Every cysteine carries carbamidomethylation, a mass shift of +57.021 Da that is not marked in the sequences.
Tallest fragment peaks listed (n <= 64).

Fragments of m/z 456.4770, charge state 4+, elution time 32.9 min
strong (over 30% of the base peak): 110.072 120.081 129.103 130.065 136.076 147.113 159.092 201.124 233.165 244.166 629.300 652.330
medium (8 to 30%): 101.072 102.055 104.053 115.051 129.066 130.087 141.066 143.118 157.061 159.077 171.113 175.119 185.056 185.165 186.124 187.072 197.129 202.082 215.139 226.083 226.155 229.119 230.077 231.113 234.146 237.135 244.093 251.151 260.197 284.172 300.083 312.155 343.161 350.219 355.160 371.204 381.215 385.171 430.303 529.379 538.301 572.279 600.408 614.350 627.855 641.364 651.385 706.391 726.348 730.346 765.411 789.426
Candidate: SNDLLHVQWTGSNSHK
Probability correct: 0.90
Also possible: none found
Mass error: +1.7 ppm
Observed mass: 1821.879 Da
Order not shown by the fragments: S1-N2, D3-W9, S12-N13
Fragment annotation: 129.103 (y1-18), 159.092 (imm W), 629.300 (y6), 147.113 (y1), 110.072 (imm H), 730.346 (y7), 130.087 (y1-17), 202.082 (b2), 185.056 (b2-17), 572.279 (y5), 101.072 (imm Q), 343.161 (internal NDL), 284.172 (y2), 300.083 (b3-17), 371.204 (y3), 350.219 (internal LHV)

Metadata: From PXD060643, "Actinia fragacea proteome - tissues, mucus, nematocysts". The sample is from Actinia fragacea. Recorded for this sample: extract: SDT buffer protein extract, trypsin digest. The protease here was trypsin. Data were collected with HCD fragmentation on Q Exactive HF.